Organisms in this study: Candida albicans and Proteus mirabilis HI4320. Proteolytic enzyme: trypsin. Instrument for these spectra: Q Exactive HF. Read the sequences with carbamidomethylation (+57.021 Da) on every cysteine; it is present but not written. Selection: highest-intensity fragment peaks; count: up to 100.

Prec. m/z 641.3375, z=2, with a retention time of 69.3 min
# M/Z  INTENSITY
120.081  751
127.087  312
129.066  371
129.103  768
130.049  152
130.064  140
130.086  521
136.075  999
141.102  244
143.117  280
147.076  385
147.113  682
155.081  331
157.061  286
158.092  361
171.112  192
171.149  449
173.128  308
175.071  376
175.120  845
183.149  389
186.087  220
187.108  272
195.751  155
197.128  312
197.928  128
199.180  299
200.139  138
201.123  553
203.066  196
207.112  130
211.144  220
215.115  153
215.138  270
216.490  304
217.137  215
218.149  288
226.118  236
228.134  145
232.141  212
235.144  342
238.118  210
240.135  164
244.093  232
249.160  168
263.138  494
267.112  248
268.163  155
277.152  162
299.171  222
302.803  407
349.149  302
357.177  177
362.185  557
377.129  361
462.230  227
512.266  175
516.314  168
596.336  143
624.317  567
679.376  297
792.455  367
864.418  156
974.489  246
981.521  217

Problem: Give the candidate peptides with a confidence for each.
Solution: SSSDILYANLAK (prob. 99%)

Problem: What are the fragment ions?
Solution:
147.11: y(1)
218.15: y(2)
516.31: y(5)
679.38: y(6)
792.46: y(7)
175.07: b(2)
377.13: b(4)
129.10: y(1)-H2O
130.09: y(1)-NH3
200.14: y(2)-H2O
201.12: y(2)-NH3
157.06: b(2)-H2O
244.09: b(3)-H2O
147.08: a(2)
299.17: ANL internal
349.15: YAN internal
136.08: imm. Y

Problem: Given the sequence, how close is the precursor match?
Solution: The error is -0.6 ppm relative to the theoretical m/z of 641.3379.

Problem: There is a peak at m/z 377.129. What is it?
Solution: m/z 377.129 corresponds to b(4), i.e. the first 4 residues (SSSD), charge 1+.

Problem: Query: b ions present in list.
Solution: b2 and b4.

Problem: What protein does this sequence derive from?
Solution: Phosphosugar-binding transcriptional regulator (PMI3516, B4F2S9, Proteus mirabilis), residues 80 to 91.